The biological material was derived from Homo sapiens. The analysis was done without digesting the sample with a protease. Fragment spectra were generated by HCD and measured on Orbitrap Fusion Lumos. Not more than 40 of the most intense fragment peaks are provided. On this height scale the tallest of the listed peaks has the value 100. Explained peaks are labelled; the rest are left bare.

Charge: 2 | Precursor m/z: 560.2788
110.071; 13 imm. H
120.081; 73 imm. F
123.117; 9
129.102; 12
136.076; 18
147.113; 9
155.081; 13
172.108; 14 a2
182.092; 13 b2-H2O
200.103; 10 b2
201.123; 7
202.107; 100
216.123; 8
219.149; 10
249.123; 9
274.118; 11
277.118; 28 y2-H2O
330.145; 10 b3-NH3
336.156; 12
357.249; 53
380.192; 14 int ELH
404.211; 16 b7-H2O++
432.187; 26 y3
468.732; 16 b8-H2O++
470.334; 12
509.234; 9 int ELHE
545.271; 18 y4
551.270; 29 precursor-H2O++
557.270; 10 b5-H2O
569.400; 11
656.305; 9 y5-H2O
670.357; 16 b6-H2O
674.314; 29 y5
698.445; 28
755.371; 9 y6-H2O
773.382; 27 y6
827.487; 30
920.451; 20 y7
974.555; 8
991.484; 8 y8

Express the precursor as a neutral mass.
1118.543 Da [(m/z − 1.00728) × 2].

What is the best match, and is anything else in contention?
#1 QAFVELHEF: 0.99